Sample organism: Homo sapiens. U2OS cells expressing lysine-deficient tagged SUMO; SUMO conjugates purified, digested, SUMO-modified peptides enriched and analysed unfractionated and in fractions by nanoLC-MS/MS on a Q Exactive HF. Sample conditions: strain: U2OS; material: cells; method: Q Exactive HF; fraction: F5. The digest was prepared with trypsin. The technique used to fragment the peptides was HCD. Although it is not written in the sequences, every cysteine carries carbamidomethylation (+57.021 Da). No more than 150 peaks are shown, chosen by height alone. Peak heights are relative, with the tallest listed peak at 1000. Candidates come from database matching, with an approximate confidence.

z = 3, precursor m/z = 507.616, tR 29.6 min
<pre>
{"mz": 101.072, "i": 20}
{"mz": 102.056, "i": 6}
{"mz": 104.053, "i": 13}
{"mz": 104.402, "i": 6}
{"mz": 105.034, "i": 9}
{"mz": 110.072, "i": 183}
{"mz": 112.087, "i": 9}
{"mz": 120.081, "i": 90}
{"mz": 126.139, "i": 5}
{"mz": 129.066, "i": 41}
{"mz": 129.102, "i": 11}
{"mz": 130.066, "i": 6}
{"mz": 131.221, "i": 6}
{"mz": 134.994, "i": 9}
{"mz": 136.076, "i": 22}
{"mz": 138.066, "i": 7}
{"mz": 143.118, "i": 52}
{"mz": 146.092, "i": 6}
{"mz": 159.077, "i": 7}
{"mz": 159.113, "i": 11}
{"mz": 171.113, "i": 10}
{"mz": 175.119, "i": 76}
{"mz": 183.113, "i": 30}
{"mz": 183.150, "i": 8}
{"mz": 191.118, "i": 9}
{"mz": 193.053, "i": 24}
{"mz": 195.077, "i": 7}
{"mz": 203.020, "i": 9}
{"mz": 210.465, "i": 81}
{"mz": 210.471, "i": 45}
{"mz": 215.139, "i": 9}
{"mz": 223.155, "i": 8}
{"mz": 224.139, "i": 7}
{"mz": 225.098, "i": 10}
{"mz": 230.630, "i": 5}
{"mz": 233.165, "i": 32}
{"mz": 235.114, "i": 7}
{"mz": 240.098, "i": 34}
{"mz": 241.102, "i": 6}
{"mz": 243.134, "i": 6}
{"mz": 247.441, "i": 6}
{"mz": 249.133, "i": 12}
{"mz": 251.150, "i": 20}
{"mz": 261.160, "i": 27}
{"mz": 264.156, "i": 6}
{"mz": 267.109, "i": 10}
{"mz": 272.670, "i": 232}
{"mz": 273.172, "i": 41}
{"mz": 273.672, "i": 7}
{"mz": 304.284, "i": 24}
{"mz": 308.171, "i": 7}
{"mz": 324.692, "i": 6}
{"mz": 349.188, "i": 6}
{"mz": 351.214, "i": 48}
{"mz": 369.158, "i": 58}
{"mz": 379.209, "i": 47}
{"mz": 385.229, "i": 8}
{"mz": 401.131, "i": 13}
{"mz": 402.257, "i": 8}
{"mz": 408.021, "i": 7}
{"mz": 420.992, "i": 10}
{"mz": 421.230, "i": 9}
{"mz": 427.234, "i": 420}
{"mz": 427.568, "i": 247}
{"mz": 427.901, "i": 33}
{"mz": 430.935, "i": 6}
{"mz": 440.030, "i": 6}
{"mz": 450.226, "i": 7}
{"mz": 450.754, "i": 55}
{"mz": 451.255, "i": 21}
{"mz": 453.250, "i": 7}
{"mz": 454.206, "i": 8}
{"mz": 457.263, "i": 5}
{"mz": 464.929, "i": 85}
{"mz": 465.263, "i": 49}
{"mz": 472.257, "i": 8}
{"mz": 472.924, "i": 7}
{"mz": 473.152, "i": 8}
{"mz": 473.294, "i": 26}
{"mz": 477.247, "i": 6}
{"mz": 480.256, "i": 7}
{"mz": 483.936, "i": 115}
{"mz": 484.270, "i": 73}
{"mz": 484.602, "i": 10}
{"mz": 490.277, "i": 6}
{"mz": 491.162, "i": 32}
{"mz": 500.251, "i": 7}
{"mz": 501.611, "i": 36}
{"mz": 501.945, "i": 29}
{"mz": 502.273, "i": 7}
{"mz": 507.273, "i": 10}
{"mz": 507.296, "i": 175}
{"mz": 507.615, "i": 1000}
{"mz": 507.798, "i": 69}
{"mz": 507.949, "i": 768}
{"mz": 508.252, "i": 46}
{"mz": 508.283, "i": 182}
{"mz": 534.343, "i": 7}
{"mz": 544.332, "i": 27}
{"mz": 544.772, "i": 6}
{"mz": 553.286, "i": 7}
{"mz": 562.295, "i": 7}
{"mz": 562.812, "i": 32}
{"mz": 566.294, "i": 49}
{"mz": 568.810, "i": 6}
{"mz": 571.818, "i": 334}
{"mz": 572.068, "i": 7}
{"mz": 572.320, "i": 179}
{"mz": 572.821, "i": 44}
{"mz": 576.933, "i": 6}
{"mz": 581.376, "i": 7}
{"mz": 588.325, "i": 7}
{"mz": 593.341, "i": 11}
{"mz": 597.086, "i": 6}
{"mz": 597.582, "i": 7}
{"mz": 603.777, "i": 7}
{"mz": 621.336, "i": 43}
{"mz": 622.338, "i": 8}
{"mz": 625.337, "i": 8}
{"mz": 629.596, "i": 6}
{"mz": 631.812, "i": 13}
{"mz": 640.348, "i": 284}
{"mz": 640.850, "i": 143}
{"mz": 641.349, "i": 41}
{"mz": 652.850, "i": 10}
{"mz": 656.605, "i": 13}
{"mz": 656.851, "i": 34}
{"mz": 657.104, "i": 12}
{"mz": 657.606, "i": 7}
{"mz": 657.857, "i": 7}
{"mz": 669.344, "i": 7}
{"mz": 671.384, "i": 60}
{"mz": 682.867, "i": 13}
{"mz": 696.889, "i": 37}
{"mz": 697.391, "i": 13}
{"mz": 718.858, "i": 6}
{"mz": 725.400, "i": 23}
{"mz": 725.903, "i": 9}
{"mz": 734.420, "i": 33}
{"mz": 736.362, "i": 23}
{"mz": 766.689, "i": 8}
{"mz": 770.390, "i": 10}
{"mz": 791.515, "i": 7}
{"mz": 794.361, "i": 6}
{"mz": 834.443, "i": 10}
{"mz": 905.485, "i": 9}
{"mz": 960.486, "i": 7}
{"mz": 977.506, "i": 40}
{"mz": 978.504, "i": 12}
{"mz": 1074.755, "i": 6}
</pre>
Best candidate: AGLHELIQDAAARR
Certainty: firm
Formula: C64H109N23O20
Share of listed intensity explained: 78%
Protein match: Zinc finger protein 775 (ZNF775, Q96BV0)
Residues: 222-235
Neutral mass: 1519.826 Da
Residues the ladder does not order: E5-L6, Q8-D9, A12-R13
Annotated peaks:
- 175.119: y1 +R
- 402.257: y3 +AR
- 473.294: y4 +A
- 544.332: y5 +A
- 272.670: y5++
- 450.754: y8++ +IQD
- 571.818: y10++ +EL
- 640.348: y11++ +H
- 427.234: y11+++
- 696.889: y12++ +L
- 464.929: y12+++
- 725.400: y13++ +G
- 483.936: y13+++
- 129.066: b2 +AG
- 379.209: b4 +LH
- 621.336: b6 +EL
- 734.420: b7 +I
- 977.506: b9 +QD
- 385.229: y3-NH3
- 264.156: y5-NH3++
- 770.390: y7-NH3
- 562.812: y10-H2O++
- 224.139: b3-H2O
- 960.486: b9-NH3
- 480.256: b9-H2O++
- 101.072: a2
- 351.214: a4
- 593.341: a6
- 501.611: p-H2O+++
- 507.615: p+++
- 143.118: GL-CO internal
- 171.113: GL internal
- 215.139: EL-CO internal
- 223.155: LH-CO internal
- 243.134: EL internal
- 251.150: LH internal
- 267.109: HE internal
- 308.171: GLH internal
- 102.056: imm. E
- 110.072: imm. H
- 112.087: imm. R-NH3
- 273.172: y5++ M+1
- 273.672: y5++ M+2
- 427.568: y11+++ M+1
- 427.901: y11+++ M+2
- 451.255: y8++ M+1
- 465.263: y12+++ M+1
- 484.270: y13+++ M+1
- 484.602: y13+++ M+2
- 501.945: p-H2O+++ M+1
- 507.949: p+++ M+1
- 508.283: p+++ M+2
- 572.320: y10++ M+1
- 572.821: y10++ M+2
- 622.338: b6 M+1
- 640.850: y11++ M+1
- 641.349: y11++ M+2
- 697.391: y12++ M+1
- 725.903: y13++ M+1
- 978.504: b9 M+1